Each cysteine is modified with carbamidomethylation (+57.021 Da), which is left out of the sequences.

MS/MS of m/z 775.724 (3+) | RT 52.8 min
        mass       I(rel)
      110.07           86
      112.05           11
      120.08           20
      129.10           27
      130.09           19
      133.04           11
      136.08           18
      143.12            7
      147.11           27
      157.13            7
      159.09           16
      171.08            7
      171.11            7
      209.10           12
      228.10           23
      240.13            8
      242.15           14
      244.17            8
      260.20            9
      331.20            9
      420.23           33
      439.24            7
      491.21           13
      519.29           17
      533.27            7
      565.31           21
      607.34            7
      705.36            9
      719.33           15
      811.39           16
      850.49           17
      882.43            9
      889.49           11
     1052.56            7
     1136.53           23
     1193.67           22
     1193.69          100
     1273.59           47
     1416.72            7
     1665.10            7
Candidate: IGSVAHPM[+15.9949]TPEHYIAWVCLK
Confidence: 90%
Runners-up: none
Molecular formula: C106H161N27O28S2 | Theoretical neutral mass: 2324.1446 Da | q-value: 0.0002 | Precursor neutral mass: 2324.150 Da | Order not shown by the fragments: I1-G2, S3-H6, P7-E11, I14-W16
Explained peaks: 129.10 = y1-H2O, 130.09 = y1-NH3, 133.04 = imm C(cam), 136.08 = imm Y, 143.12 = a2, 147.11 = y1, 159.09 = imm W, 171.11 = b2, 240.13 = b3-H2O, 260.20 = y2, 420.23 = y3, 519.29 = y4, 565.31 = b6, 889.49 = y7, 1052.56 = y8, 1136.53 = b11, 1273.59 = b12

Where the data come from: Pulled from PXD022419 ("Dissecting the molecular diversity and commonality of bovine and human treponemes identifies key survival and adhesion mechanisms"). Experimental condition: organism: Treponema pedis; material: cell pellet. Proteins were cut into peptides with trypsin. Instrument = Q Exactive.